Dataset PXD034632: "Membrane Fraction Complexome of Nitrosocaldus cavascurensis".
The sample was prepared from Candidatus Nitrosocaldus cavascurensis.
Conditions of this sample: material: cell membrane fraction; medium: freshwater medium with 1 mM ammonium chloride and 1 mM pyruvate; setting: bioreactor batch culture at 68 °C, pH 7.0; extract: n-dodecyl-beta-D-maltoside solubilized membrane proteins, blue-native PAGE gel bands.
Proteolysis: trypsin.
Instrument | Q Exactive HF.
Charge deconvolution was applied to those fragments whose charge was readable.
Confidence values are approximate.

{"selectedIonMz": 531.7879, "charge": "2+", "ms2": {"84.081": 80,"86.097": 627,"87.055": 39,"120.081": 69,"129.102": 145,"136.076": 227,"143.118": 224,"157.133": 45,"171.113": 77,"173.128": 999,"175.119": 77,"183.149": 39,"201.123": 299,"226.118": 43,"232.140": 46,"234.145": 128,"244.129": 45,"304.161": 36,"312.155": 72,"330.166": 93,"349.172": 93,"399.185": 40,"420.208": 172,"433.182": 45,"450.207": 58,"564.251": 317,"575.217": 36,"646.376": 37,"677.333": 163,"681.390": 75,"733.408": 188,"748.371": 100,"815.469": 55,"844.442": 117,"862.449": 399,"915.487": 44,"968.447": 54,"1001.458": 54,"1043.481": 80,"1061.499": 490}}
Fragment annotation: 84.08 imm. K-NH3, 86.10 imm. L/I, 129.10 y1-H2O, 173.13 a2, 201.12 b2, 234.15 y2, 312.16 b3-H2O, 330.17 b3, 349.17 y3, 399.19 b4-H2O, 420.21 y4, 646.38 y6, 733.41 y7, 844.44 y8-H2O, 862.45 y8
Proposed peptide: SIESIIADSK
Chance of being right: 0.99
Modified residues: none | Elemental formula: C45H79N11O18 | Mass error: +0.7 ppm | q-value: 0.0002 | Species: Candidatus Nitrosocaldus | Measured neutral mass: 1061.561 Da